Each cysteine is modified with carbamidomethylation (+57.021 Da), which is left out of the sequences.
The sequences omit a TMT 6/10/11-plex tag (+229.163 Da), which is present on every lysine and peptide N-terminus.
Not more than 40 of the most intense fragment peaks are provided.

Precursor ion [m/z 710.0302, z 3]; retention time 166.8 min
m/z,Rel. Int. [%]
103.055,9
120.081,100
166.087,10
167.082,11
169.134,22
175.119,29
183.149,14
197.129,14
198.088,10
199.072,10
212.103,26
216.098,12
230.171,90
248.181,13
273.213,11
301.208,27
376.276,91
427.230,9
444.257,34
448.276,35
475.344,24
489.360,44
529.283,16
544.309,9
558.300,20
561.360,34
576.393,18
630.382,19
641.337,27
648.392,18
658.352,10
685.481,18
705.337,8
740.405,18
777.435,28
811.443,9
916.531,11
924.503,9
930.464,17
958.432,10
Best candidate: AFLSEFGGNTAVM(ox)NPTAR
Reliability: confident
Elemental formula: C90[13C]4H147N24[15N]O29S; Precursor mass error: +3.1 ppm; Protein match: Amino acid transporter transmembrane domain-containing protein (EMIHUDRAFT_460946, R1G0S3); Protein positions: 65-82; Precursor neutral mass: 2127.069 Da
Peak annotations: 120.081 = imm(F) | 175.119 = y1 | 198.088 = internal NT-H2O | 212.103 = internal NP | 216.098 = internal NT | 230.171 = whole tag | 273.213 = a1 | 301.208 = b1 | 427.230 = y4-NH3 | 444.257 = y4 | 448.276 = b2 | 558.300 = y5 | 561.360 = b3 | 630.382 = b4-H2O | 641.337 = y6-CH4SO | 648.392 = b4 | 705.337 = y6 | 740.405 = y7-CH4SO | 777.435 = b5 | 811.443 = y8-CH4SO | 924.503 = b6

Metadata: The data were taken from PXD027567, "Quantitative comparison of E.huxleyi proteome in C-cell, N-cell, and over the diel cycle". The sample material stems from Emiliania huxleyi. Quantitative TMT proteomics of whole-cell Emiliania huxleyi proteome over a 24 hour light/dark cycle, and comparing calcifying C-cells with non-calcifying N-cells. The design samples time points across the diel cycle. Protein cleavage by trypsin. Instrument used: Q Exactive HF. Fragmentation used: HCD.